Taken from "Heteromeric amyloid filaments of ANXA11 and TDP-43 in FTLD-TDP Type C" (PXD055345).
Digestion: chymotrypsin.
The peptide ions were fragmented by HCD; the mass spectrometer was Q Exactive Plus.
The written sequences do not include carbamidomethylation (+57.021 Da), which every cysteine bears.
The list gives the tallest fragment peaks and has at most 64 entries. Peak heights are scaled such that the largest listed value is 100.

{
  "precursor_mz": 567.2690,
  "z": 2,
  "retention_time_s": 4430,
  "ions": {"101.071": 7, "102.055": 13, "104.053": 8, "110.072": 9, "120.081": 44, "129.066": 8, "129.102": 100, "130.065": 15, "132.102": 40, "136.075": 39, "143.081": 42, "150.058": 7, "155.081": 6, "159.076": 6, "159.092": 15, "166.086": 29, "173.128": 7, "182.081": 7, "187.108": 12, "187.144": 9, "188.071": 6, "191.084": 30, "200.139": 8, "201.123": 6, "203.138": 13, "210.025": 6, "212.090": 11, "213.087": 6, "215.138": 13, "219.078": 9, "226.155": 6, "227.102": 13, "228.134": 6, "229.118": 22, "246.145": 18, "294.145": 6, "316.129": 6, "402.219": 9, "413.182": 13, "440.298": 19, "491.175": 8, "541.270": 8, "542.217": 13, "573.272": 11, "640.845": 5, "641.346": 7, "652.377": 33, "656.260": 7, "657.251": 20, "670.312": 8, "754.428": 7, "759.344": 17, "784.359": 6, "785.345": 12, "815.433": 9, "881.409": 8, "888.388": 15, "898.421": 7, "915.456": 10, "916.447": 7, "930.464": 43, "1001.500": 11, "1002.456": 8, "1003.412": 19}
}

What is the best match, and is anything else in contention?
SMKPEWENL [99%]

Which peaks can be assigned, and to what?
m/z 102.06: E immonium
m/z 104.05: M immonium
m/z 132.10: y1
m/z 159.09: W immonium
m/z 191.08: a2
m/z 219.08: b2
m/z 228.13: y2-H2O
m/z 229.12: y2-NH3
m/z 246.15: y2
m/z 413.18: internal PEW
m/z 573.27: b5
m/z 759.34: b6
m/z 888.39: b7
m/z 898.42: y7-NH3
m/z 915.46: y7

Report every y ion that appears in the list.
y1, y2 and y7.